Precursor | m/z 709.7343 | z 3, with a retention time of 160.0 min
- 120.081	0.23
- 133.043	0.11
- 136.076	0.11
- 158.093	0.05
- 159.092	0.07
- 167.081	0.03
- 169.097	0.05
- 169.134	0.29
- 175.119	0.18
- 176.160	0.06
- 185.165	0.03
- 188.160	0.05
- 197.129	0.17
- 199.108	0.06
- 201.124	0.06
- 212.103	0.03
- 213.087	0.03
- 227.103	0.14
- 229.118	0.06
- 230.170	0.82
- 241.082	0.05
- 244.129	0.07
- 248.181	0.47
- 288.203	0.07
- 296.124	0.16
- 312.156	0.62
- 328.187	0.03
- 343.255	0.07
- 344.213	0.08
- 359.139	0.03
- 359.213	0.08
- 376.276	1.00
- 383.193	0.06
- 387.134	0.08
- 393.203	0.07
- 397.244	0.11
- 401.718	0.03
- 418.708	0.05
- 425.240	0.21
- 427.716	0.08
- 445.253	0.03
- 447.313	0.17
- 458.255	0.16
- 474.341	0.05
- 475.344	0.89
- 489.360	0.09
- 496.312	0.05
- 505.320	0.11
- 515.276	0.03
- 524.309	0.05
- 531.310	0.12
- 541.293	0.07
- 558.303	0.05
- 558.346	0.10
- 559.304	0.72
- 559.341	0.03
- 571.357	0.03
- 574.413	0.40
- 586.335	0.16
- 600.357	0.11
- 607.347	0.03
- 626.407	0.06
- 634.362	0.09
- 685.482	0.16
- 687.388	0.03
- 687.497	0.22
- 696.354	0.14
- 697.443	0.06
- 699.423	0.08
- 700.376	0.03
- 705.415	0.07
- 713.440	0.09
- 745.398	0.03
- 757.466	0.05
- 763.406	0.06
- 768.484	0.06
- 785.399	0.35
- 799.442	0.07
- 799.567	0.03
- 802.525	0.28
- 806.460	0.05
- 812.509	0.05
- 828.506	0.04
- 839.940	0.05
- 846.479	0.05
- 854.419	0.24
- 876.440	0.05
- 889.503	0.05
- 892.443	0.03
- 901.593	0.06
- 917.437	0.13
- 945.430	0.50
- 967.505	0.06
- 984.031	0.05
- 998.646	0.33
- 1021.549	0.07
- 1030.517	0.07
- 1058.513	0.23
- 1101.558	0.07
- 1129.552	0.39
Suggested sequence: [+229.1629]-NNTPEC[+57.0215]LAPVDLVVK[+229.1629] (99%)
PTMs: a TMT 6/10/11-plex tag on the N-terminus, carbamidomethylation on C6 and a TMT 6/10/11-plex tag on K15
Elemental formula: C88[13C]8H161N21[15N]2O28S
Calculated mass: 2126.1811 Da
Matched intensity: 63%
Bonds covered: 13 of 14
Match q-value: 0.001
Protein match: Abasic site processing protein HMCES (HMCES, Q96FZ2)
Taxon: Homo sapiens
Observed mass: 2126.181 Da
Order not fixed by the main ion series: P4-E5
Fragment matches:
ion	m/z
y1	376.276
y2	475.344
y3	574.413
y4	687.497
y5	802.525
y6	901.593
y7	998.646
b1	344.213
b2	458.255
b3	559.304
b5	785.399
b6	945.430
b7	1058.513
b8	1129.552
b3-H2O	541.293
a3	531.310
a6	917.437
a7	1030.517
a8	1101.558
AP internal	169.097
PV-CO internal	169.134
PV internal	197.129
TP internal	199.108
DL-CO internal	201.124
PE internal	227.103
DL internal	229.118
PVD internal	312.156
VDL internal	328.187
APVD internal	383.193
PEC[+57.0215] internal	387.134
PVDL internal	425.240
PVDLV internal	524.309
immonium C(cam)	133.043
intact tag	230.170

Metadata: Sample source (organism): Homo sapiens. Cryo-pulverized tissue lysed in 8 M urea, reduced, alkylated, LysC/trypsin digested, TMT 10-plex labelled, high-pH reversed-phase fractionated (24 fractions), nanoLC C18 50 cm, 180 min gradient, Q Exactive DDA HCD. Sample conditions: material: lung tissue; clinical group: never-smoker lung adenocarcinoma without EGFR or ALK alteration; extract: tryptic peptides, high-pH reversed-phase fraction, global proteome; fraction: 15. Proteolysis: trypsin. The measurements used Q Exactive as the mass spectrometer and HCD for fragmentation.